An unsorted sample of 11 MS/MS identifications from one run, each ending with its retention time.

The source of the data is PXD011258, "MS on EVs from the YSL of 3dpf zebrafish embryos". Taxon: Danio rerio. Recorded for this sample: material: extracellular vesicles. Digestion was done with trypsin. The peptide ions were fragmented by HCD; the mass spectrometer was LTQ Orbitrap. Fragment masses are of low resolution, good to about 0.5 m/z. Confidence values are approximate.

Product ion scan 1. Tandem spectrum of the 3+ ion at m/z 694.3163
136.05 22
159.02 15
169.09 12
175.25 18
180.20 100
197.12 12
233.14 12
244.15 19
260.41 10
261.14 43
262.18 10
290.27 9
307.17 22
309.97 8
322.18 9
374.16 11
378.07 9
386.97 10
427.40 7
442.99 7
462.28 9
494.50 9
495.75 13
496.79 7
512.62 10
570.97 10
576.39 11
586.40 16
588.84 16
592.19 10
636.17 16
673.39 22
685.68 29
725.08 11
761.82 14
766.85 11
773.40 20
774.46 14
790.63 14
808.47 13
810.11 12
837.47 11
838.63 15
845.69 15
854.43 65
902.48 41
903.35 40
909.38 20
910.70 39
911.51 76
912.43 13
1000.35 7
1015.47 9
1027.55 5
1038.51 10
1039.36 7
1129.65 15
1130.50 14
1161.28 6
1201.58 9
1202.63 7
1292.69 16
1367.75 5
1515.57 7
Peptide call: LM(+15.99)LGENDYNIEHTVEC(+57.02)K
How sure: 99%
Ions assigned:
854.43  y14++
261.14  b2
902.48  y7
910.70  y15++
136.05  immonium Y
307.17  y2
773.40  y6
1292.69  y10
1129.65  y9
761.82  y12++
233.14  a2
374.16  b3
1015.47  y8
RT (min): 65.9

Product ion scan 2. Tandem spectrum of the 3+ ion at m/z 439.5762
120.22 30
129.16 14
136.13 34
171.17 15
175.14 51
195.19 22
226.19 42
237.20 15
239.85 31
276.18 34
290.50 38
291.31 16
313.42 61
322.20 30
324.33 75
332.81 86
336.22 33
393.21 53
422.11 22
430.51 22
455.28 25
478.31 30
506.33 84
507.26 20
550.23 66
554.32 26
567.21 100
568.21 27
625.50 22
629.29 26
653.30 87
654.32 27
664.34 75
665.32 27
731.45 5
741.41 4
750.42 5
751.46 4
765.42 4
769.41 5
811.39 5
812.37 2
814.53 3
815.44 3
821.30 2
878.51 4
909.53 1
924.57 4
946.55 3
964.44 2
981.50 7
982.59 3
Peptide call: VVHGLFPQYTR
How sure: 99%
Ions assigned:
567.21  y4
653.30  b6
332.81  y5++
506.33  b5
664.34  y5
393.21  b4
175.14  y1
136.13  immonium Y
276.18  y2
336.22  b3
120.22  immonium F
654.32  b6 isotope
665.32  y5 isotope
568.21  y4 isotope
422.11  y3-NH3
507.26  b5 isotope
171.17  a2
981.50  y8
811.39  y6
750.42  b7
924.57  y7
878.51  b8
982.59  y8 isotope
812.37  y6 isotope
964.44  y8-NH3
RT (min): 61.2

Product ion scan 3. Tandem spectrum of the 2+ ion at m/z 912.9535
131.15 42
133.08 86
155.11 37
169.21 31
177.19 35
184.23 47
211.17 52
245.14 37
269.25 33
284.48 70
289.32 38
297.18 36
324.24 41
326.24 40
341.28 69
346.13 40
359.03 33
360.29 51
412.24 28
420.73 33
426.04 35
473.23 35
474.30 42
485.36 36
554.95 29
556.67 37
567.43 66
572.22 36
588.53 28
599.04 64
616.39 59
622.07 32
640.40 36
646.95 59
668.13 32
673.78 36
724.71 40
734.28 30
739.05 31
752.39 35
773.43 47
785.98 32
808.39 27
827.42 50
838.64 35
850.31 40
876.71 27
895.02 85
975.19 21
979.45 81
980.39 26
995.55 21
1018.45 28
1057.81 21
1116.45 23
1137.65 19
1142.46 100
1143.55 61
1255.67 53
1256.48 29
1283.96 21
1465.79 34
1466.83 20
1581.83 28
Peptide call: LMDPLLYEYAGTWPR
How sure: 99%
Ions assigned:
1142.46  y9
979.45  y8
1143.55  y9 isotope
616.39  y5
1255.67  y10
360.29  b3
850.31  y7
245.14  b2
426.04  y7++
1465.79  y12
1256.48  y10 isotope
980.39  y8 isotope
1466.83  y12 isotope
RT (min): 112.8

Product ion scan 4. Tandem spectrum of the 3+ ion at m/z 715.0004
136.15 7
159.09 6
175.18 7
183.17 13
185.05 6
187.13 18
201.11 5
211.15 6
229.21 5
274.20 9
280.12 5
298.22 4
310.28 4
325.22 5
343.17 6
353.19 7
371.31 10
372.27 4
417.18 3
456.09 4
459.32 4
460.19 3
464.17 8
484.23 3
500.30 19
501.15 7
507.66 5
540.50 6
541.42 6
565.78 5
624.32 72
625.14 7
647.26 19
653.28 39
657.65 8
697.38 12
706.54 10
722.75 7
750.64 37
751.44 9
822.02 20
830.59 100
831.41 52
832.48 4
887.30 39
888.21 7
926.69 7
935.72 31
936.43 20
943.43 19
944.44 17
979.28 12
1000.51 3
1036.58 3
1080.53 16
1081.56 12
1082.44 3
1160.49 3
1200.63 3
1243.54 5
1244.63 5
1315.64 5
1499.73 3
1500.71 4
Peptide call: ADSPLC(+57.02)GQAYHITNDEPVR
How sure: 99%
Ions assigned:
830.59  y14++ or y7
624.32  y16+++
887.30  y15++ or b16++
653.28  y17+++
750.64  y13++
935.72  y16++ or b17++
500.30  y4
943.43  y8
187.13  b2
1080.53  y9
979.28  y17++
1081.56  y9 isotope
371.31  y3
274.20  y2 or b3
657.65  b12++ or y11++
175.18  y1
136.15  immonium Y
501.15  y4 isotope
343.17  a4
159.09  a2
1243.54  y10
1244.63  y10 isotope
484.23  b5
1036.58  y18++
1499.73  y13
1200.63  b11
RT (min): 60.2

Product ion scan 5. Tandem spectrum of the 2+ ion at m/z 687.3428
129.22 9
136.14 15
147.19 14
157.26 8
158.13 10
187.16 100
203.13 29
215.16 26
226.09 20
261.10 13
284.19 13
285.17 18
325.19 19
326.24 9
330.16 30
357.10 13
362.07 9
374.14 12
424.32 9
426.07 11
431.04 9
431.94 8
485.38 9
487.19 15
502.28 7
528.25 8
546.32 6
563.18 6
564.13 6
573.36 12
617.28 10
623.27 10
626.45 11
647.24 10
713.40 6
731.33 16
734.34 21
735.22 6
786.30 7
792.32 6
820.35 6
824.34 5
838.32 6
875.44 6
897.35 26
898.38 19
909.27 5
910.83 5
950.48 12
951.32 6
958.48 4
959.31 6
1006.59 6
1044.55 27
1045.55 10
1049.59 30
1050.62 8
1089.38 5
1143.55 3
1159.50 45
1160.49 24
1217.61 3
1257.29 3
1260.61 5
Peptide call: TLDFYSC(+57.02)LINK
How sure: 99%
Ions assigned:
187.16  a2
1159.50  y9
330.16  b3
1044.55  y8
215.16  b2
897.35  y7
1160.49  y9 isotope
734.34  y6
898.38  y7 isotope
136.14  immonium Y
487.19  y4
147.19  y1
261.10  y2
357.10  y3-NH3
374.14  y3
647.24  y5
1045.55  y8 isotope
735.22  y6 isotope
RT (min): 94.2

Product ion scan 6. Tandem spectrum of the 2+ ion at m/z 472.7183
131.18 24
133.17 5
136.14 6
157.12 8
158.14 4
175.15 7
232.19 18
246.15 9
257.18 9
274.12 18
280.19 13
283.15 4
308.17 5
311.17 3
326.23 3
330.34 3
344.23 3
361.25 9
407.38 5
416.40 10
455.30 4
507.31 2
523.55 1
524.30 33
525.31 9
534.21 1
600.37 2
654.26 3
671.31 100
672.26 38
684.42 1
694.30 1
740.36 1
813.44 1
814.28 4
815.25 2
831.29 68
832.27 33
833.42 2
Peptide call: IC(+57.02)FYEGR
How sure: 99%
Ions assigned:
671.31  y5
831.29  y6
672.26  y5 isotope
832.27  y6 isotope
524.30  y4
274.12  b2
232.19  y2
416.40  y6++
246.15  a2
525.31  y4 isotope
361.25  y3
157.12  y1-H2O
175.15  y1
136.14  immonium Y
407.38  y6-H2O++
814.28  y6-NH3
654.26  y5-NH3
344.23  y3-NH3
507.31  y4-NH3
815.25  y6-NH3 isotope
RT (min): 48.5

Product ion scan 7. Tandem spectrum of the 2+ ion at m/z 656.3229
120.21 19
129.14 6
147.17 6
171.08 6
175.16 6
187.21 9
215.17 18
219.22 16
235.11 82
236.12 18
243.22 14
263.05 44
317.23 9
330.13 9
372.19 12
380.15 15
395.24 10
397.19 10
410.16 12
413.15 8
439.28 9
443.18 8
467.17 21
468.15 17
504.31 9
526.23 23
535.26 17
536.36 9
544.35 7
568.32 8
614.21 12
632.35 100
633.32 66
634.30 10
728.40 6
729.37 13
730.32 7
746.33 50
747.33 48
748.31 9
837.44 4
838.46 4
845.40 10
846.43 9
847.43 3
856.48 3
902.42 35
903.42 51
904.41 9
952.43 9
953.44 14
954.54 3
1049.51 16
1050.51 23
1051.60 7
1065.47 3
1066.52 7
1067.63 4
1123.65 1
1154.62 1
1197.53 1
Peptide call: DFFGVNPPSGFK
How sure: 99%
Ions assigned:
632.35  y6
235.11  a2
746.33  y7
263.05  b2
902.42  y9
467.17  b4
535.26  y5
1049.51  y10
729.37  y7-NH3
614.21  y6-H2O
410.16  b3
845.40  y8
730.32  y7-NH3 isotope
147.17  y1
728.40  y7-H2O
129.14  y1-H2O
856.48  b8-H2O
RT (min): 96.1

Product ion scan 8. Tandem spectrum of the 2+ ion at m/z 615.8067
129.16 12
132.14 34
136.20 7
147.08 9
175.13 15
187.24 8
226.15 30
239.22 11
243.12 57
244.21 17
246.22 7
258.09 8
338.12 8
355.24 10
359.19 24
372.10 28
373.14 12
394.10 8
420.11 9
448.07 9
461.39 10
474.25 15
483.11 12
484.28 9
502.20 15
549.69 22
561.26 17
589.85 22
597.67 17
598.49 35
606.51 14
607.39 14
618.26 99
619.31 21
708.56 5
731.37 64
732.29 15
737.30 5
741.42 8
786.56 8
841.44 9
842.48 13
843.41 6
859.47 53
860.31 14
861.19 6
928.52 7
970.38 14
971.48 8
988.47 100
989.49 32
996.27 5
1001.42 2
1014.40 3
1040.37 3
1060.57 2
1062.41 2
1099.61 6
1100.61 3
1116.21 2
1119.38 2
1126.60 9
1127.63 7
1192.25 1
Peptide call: NQEQLGSDIAR
How sure: 99%
Ions assigned:
988.47  y9
618.26  y6
731.37  y7
243.12  b2
859.47  y8
989.49  y9 isotope
226.15  b2-NH3
372.10  b3
359.19  y3
619.31  y6 isotope
561.26  y5
474.25  y4
732.29  y7 isotope
175.13  y1
860.31  y8 isotope
970.38  y9-H2O
842.48  y8-NH3
483.11  b4-NH3
355.24  b3-NH3
841.44  y8-H2O
246.22  y2
843.41  y8-NH3 isotope
1099.61  y10-NH3
1100.61  y10-NH3 isotope
RT (min): 33.3

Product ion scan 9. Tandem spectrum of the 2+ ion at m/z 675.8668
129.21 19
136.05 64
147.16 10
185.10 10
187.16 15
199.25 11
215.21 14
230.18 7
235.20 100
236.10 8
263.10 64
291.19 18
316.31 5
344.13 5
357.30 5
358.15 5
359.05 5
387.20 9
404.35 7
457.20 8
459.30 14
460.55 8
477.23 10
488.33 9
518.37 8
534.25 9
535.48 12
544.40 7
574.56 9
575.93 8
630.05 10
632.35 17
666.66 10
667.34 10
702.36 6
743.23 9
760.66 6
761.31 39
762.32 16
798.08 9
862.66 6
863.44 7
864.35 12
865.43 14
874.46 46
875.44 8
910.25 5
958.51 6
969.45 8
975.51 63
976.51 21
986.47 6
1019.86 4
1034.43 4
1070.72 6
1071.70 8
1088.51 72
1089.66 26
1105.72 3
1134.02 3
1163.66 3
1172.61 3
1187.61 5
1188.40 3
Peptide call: YVLTLENNIGSK
How sure: 99%
Ions assigned:
235.20  a2
1088.51  y10
263.10  b2
975.51  y9
874.46  y8
761.31  y7
1089.66  y10 isotope
976.51  y9 isotope
291.19  y3
632.35  y6
762.32  y7 isotope
459.30  b4-H2O
477.23  b4
666.66  precursor-H2O++
147.16  y1
387.20  y4-NH3
488.33  y9++
875.44  y8 isotope
518.37  y5
404.35  y4
702.36  b6-NH3
958.51  y9-NH3
RT (min): 70.8

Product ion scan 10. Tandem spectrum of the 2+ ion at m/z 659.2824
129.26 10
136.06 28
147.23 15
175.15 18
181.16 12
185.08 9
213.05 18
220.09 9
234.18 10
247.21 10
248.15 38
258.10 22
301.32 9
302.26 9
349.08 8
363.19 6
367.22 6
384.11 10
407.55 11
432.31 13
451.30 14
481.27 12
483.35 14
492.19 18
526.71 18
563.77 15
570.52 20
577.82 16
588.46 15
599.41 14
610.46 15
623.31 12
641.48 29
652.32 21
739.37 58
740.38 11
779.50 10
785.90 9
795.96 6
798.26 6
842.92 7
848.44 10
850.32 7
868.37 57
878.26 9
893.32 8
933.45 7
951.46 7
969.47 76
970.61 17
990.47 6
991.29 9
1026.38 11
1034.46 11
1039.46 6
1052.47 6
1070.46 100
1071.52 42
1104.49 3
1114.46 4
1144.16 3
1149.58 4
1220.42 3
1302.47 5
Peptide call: SC(+57.02)TTESC(+57.02)AFVR
How sure: 99%
Ions assigned:
1070.46  y9
969.47  y8
739.37  y6
868.37  y7
1071.52  y9 isotope
248.15  b2
652.32  y5
175.15  y1
492.19  y4
970.61  y8 isotope
432.31  b4-H2O
1026.38  b9-H2O
740.38  y6 isotope
220.09  a2
349.08  b3
850.32  y7-H2O
951.46  y8-H2O
798.26  a7
1052.47  y9-H2O
RT (min): 34.4

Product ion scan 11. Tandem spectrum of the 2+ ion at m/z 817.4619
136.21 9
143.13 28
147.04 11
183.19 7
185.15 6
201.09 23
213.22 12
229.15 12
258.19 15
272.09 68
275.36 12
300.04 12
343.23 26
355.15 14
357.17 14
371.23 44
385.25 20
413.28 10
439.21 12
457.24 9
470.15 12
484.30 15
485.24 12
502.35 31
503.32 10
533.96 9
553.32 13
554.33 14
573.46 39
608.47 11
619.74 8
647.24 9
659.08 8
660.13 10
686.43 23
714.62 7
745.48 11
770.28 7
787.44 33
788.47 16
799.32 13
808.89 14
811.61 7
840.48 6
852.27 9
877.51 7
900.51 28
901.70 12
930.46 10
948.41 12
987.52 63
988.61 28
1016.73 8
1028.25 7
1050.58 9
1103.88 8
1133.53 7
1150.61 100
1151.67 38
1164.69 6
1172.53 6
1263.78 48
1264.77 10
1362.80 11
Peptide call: AAEVLYSLTLANIQK
How sure: 99%
Ions assigned:
1150.61  y10
272.09  b3
987.52  y9
1263.78  y11
371.23  b4
573.46  y5
1151.67  y10 isotope
787.44  y7
502.35  y4
143.13  b2
900.51  y8
988.61  y9 isotope
343.23  a4
686.43  y6
385.25  y7-H2O++
788.47  y7 isotope
484.30  b5
258.19  y2-NH3
948.41  b9
901.70  y8 isotope
147.04  y1
1362.80  y12
1264.77  y11 isotope
503.32  y4 isotope
930.46  b9-H2O
136.21  immonium Y
647.24  b6
1133.53  y10-NH3
RT (min): 102.9